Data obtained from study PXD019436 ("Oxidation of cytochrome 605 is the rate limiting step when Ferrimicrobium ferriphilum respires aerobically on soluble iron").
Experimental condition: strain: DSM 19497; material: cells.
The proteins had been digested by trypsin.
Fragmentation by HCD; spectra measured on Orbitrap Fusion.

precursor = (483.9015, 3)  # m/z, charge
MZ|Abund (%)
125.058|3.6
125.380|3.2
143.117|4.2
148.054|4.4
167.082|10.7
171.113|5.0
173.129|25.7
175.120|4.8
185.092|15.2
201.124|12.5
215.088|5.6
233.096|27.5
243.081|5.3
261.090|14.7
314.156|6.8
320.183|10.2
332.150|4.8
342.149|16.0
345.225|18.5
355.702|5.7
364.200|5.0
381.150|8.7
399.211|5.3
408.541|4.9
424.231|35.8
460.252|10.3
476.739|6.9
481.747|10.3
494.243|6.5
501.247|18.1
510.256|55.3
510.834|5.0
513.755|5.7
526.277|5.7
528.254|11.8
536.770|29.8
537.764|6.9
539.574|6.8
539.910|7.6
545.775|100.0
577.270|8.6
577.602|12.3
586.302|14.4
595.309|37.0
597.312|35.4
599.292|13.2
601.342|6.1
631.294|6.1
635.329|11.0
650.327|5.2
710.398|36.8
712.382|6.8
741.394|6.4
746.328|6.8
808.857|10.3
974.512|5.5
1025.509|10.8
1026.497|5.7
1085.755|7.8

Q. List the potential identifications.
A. EMVAGN(+0.98)HLHDIGR, 99%

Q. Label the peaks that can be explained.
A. y_1 at 175.12, y_3 at 345.23, y_4 at 460.25, y_5 at 597.31, y_6 at 710.40, y_6²⁺ at 355.70, y_7²⁺ at 424.23, y_8²⁺ at 481.75, y_9²⁺ at 510.26, y_10²⁺ at 545.78, y_11²⁺ at 595.31, b_2 at 261.09, y_9-H2O²⁺ at 501.25, y_10-H2O²⁺ at 536.77, y_11-H2O²⁺ at 586.30, b_2-H2O at 243.08, b_3-H2O at 342.15, a_2 at 233.10, internal VA-CO at 143.12, internal VA at 171.11, internal AGN(+0.98)H at 381.15

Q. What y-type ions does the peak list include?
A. y1, y3, y4, y5, y6, y7, y8, y9, y10 and y11.